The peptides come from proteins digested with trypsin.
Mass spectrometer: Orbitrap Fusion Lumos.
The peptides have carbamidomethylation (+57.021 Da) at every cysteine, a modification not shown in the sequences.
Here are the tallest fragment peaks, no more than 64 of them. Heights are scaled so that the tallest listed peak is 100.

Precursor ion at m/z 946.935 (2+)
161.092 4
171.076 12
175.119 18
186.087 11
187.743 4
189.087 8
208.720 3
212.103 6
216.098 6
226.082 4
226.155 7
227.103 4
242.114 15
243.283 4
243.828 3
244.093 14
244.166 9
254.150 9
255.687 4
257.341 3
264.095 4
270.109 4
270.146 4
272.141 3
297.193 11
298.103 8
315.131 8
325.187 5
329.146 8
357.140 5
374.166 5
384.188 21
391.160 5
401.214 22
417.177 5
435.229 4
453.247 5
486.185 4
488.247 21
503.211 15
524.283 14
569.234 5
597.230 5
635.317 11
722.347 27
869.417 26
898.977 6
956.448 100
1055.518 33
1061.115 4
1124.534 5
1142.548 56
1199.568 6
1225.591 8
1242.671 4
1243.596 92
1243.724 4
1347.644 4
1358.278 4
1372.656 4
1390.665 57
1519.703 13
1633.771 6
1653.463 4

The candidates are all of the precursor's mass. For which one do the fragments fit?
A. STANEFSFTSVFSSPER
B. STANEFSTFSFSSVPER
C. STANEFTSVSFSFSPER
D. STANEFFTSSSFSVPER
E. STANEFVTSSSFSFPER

Candidate C. b and y ion matches: 11 for A, 10 for B, 15 for C, 9 for D and 12 for E.

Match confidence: secure
Fragment assignments: 161.092 (a2), 171.076 (b2-H2O), 175.119 (y1), 186.087 (internal AN), 189.087 (b2), 216.098 (internal NE-CO), 226.082 (internal NE-H2O), 227.103 (internal PE), 242.114 (b3-H2O), 244.093 (internal NE), 315.131 (internal ANE), 357.140 (b4-NH3), 374.166 (b4), 384.188 (y3-NH3), 391.160 (internal NEF), 401.214 (y3), 486.185 (b5-NH3), 488.247 (y4), 503.211 (b5), 635.317 (y5), 722.347 (y6), 869.417 (y7), 956.448 (y8), 1055.518 (y9), 1124.534 (y10-H2O), 1142.548 (y10), 1225.591 (y11-H2O), 1243.596 (y11), 1372.656 (y12-H2O), 1390.665 (y12), 1519.703 (y13)